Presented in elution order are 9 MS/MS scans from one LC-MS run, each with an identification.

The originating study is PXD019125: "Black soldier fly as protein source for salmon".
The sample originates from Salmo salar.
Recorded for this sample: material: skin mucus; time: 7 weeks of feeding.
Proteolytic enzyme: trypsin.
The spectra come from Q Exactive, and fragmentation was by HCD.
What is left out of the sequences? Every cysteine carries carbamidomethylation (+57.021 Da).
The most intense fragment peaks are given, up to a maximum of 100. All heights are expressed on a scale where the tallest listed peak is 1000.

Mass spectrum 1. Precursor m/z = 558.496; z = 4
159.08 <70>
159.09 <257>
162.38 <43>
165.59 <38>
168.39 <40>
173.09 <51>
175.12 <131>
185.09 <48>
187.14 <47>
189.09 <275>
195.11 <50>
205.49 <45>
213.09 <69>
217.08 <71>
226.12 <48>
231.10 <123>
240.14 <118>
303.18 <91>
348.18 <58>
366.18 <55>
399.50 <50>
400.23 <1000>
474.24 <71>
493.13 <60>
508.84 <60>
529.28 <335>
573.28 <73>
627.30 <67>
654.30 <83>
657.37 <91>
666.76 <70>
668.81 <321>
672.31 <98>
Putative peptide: DTSGRHWSCDENEKEPGAR (prob. 90%)
Peak assignments: 159.09: imm(W); 175.12: y(1); 189.09: a(2); 217.08: b(2); 226.12: int PGA; 303.18: y(3); 400.23: y(4); 529.28: y(5); 654.30: b(6); 657.37: y(6); 672.31: y(17)^3

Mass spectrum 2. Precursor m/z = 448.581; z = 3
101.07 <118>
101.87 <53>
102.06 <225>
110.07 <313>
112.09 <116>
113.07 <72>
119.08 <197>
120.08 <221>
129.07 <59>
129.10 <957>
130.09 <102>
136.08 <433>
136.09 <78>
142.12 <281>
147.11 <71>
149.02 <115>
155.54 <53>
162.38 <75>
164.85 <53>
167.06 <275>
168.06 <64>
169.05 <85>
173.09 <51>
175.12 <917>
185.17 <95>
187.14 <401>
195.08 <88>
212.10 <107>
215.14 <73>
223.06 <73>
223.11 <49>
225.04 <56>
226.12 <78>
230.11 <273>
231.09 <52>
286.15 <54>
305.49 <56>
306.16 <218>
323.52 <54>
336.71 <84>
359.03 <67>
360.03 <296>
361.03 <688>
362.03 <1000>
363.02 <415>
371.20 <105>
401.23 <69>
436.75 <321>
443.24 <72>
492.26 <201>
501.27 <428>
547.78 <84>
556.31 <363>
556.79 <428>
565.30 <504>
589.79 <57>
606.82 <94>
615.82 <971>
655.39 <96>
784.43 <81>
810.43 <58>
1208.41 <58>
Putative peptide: ITQEAEVLRER (prob. 99%)
Peak assignments: 101.07: imm(Q); 102.06: imm(E); 112.09: imm(R-NH3); 175.12: y(1); 187.14: a(2); 215.14: b(2); 286.15: y(2)-H2O; 336.71: y(5)^2; 401.23: y(6)^2; 436.75: y(7)^2; 492.26: y(8)-H2O^2; 501.27: y(8)^2; 556.79: y(9)-NH3^2; 565.30: y(9)^2; 606.82: y(10)-H2O^2; 615.82: y(10)^2; 655.39: y(5)-NH3; 784.43: y(6)-NH3

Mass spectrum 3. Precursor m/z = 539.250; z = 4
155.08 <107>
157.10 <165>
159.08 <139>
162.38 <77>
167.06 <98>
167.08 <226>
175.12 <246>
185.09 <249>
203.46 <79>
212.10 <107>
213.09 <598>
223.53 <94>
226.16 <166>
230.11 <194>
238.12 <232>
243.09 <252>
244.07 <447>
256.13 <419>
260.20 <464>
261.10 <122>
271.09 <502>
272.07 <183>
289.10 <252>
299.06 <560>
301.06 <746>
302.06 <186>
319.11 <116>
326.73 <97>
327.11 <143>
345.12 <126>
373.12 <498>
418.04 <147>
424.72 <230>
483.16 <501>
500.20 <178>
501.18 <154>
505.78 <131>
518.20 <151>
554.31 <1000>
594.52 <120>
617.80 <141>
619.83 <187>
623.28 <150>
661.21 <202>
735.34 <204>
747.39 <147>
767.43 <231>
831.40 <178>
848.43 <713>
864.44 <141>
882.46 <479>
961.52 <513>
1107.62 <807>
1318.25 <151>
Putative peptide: QCPDCPSAMPKDHQEILK (prob. 99%)
Peak assignments: 238.12: int PSA-H2O; 256.13: int PSA; 260.20: y(2); 261.10: a(2); 271.09: b(2)-H2O; 272.07: b(2)-NH3; 289.10: b(2); 327.11: int CPS-H2O; 345.12: int CPS; 373.12: int CPD; 483.16: b(4)-H2O; 501.18: b(4); 505.78: y(8)^2; 554.31: y(9)^2; 619.83: y(10)^2; 661.21: b(5); 735.34: int PKDHQE; 747.39: y(13)^2; 767.43: y(6); 882.46: y(7); 1107.62: y(9)

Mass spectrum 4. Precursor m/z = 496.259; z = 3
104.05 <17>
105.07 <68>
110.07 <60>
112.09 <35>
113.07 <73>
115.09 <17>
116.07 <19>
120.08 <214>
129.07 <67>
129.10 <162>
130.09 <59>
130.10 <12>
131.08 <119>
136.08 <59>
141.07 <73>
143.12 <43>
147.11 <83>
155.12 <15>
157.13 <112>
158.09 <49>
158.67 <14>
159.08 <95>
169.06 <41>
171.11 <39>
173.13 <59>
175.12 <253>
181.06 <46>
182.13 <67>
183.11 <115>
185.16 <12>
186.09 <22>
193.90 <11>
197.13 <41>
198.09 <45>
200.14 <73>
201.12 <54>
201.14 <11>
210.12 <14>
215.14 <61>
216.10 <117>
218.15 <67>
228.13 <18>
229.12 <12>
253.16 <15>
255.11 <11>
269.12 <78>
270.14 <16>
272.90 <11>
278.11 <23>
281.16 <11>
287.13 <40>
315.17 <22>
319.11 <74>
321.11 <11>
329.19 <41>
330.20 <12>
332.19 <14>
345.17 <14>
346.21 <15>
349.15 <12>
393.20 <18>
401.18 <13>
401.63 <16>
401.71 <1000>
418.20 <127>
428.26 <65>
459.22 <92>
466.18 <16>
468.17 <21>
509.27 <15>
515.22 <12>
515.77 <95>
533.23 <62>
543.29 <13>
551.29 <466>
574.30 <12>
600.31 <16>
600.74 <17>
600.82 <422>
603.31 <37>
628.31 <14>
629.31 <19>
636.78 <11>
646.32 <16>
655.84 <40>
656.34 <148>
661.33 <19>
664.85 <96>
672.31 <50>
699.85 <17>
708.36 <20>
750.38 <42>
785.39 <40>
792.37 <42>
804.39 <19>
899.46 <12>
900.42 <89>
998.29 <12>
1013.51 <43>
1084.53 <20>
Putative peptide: ASQVAIDIRDNER (prob. 99%)
Peak assignments: 112.09: imm(R-NH3); 131.08: a(2); 141.07: b(2)-H2O; 143.12: int VA-CO; 158.09: y(1)-NH3; 159.08: b(2); 171.11: int VA; 175.12: y(1); 198.09: int SQ-H2O; 200.14: int QV-CO; 201.12: int ID-CO; 201.14: int QV-CO 13C; 216.10: int SQ; 228.13: int QV; 229.12: int ID; 269.12: b(3)-H2O; 287.13: b(3); 315.17: int SQV; 345.17: y(5)^2; 393.20: y(6)-NH3^2; 401.18: y(3)-NH3; 401.71: y(6)^2; 418.20: y(3); 459.22: y(7)^2; 515.22: y(4)-H2O; 515.77: y(8)^2; 533.23: y(4); 551.29: y(9)^2; 600.82: y(10)^2; 655.84: y(11)-H2O^2; 656.34: y(11)-NH3^2; 664.85: y(11)^2; 672.31: y(5)-NH3; 699.85: y(12)-NH3^2; 708.36: y(12)^2; 785.39: y(6)-NH3; 900.42: y(7)-NH3; 1013.51: y(8)-NH3; 1084.53: y(9)-NH3

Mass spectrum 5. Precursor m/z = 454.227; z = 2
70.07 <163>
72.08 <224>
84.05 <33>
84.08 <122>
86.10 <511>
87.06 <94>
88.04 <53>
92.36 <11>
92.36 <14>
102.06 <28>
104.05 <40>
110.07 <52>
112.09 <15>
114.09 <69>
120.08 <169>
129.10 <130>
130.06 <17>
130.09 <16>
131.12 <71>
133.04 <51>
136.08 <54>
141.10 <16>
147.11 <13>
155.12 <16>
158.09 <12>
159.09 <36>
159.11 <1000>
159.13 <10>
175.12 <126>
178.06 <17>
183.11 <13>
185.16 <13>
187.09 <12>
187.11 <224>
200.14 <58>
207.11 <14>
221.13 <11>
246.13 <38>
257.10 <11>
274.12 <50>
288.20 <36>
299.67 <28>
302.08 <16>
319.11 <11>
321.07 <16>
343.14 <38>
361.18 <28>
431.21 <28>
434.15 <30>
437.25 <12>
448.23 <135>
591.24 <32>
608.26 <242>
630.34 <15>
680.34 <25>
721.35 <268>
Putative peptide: SVLCCLR (prob. 99%)
Peak assignments: 72.08: imm(V); 86.10: imm(L/I); 112.09: imm(R-NH3); 133.04: imm(C(cam)); 158.09: y(1)-NH3; 159.11: a(2); 175.12: y(1); 187.11: b(2); 246.13: int LC-CO; 274.12: int LC; 288.20: y(2); 321.07: int CC; 361.18: y(5)^2; 431.21: y(3)-NH3; 434.15: int LCC; 448.23: y(3); 591.24: y(4)-NH3; 608.26: y(4); 721.35: y(5)

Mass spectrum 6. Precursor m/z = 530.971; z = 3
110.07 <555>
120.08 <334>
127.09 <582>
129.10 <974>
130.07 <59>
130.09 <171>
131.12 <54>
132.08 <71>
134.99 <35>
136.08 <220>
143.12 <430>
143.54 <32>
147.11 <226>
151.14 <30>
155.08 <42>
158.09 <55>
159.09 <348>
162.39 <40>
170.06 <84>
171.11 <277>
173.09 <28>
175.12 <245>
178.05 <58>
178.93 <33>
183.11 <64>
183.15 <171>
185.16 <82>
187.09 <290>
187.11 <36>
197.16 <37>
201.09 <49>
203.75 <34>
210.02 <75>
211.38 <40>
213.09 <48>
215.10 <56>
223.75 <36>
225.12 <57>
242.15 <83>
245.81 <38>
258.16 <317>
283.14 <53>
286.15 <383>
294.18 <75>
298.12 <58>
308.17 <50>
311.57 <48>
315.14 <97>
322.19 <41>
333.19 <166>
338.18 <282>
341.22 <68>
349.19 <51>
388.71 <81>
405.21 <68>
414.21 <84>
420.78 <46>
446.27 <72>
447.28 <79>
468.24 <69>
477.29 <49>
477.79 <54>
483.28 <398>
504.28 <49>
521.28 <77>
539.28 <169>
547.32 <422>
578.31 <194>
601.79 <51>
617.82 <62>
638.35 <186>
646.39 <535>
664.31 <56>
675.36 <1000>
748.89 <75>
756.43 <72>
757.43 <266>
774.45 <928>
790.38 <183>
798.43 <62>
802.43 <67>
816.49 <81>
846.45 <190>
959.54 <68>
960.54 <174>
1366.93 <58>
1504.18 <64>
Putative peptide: KVIQYLAHVASSFK (prob. 99%)
Peak assignments: 110.07: imm(H); 120.08: imm(F); 129.10: y(1)-H2O; 130.09: y(1)-NH3; 136.08: imm(Y); 147.11: y(1); 294.18: y(2); 468.24: y(4); 477.29: b(8)^2; 477.79: b(8)^2 13C; 521.28: y(5)-H2O; 539.28: y(5); 638.35: y(6); 816.49: b(7); 846.45: y(8); 959.54: y(9)

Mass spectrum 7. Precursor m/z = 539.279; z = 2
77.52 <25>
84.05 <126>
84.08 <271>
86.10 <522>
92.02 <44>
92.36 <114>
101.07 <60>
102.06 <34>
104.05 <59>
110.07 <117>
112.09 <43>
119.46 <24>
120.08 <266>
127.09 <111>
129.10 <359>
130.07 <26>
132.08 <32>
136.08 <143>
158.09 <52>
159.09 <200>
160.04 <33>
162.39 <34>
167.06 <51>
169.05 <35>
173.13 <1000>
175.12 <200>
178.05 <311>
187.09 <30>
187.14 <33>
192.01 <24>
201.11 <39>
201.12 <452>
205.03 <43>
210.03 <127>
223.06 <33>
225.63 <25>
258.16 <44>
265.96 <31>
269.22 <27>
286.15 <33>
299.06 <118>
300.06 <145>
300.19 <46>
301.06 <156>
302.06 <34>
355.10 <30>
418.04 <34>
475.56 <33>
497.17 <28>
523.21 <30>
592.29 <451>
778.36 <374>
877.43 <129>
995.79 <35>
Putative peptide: SIVWGMQTR (prob. 95%)
Peak assignments: 84.05: imm(Q-NH3); 86.10: imm(L/I); 101.07: imm(Q); 104.05: imm(M); 112.09: imm(R-NH3); 158.09: y(1)-NH3; 159.09: imm(W); 173.13: a(2); 175.12: y(1); 201.12: b(2); 258.16: y(2)-H2O; 286.15: int VW; 300.19: b(3); 592.29: y(5); 778.36: y(6); 877.43: y(7)

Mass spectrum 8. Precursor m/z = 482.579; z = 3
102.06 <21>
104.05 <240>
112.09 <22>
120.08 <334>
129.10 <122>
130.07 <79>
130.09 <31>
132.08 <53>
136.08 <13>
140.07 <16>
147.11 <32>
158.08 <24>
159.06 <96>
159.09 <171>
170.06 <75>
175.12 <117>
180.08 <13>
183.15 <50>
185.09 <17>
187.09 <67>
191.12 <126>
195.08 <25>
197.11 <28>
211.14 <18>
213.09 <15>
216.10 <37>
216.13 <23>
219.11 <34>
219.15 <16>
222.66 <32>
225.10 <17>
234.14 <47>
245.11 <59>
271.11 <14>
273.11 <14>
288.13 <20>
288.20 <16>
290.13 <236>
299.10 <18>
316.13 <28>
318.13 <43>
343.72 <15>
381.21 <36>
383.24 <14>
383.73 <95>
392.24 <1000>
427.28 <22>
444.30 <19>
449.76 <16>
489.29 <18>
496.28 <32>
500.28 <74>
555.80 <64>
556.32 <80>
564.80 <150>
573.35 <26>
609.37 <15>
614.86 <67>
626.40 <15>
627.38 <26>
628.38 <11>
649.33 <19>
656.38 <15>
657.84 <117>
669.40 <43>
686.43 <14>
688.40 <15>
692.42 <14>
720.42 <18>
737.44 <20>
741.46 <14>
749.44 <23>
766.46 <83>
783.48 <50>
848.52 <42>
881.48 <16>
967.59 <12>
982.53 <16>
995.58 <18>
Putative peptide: MWETDPLERIR (prob. 99%)
Peak assignments: 102.06: imm(E); 104.05: imm(M); 112.09: imm(R-NH3); 159.09: imm(W); 175.12: y(1); 183.15: int PL-CO; 185.09: int DP-CO; 211.14: int PL; 213.09: int DP; 222.66: y(3)^2; 288.13: int WE-CO; 288.20: y(2); 290.13: a(2); 316.13: int WE; 318.13: b(2); 343.72: y(5)^2; 383.24: y(6)-H2O^2; 383.73: y(6)-NH3^2; 392.24: y(6)^2; 427.28: y(3)-NH3; 444.30: y(3); 449.76: y(7)^2; 496.28: int PLER; 500.28: y(8)^2; 555.80: y(9)-H2O^2; 556.32: y(4)-NH3; 564.80: y(9)^2; 573.35: y(4); 609.37: int PLERI; 649.33: y(10)-NH3^2; 657.84: y(10)^2; 669.40: y(5)-NH3; 686.43: y(5); 766.46: y(6)-NH3; 783.48: y(6); 881.48: y(7)-NH3; 982.53: y(8)-NH3

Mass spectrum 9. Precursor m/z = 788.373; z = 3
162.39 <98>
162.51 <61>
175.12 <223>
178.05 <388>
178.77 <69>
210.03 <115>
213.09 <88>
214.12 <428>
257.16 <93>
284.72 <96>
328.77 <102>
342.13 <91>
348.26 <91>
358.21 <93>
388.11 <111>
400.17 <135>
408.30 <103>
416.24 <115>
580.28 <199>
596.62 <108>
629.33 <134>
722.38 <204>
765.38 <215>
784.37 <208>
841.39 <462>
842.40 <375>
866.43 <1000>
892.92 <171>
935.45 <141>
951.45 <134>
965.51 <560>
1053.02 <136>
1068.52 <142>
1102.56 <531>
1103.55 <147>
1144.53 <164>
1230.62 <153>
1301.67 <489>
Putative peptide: GVGATEEEM(ox)AAAQHVTSFLGGER (prob. 90%)
Peak assignments: 175.12: y(1); 214.12: b(3); 722.38: y(14)^2; 765.38: y(7); 866.43: y(8); 965.51: y(9); 1102.56: y(10); 1144.53: y(22)-H2O^2; 1230.62: y(11); 1301.67: y(12)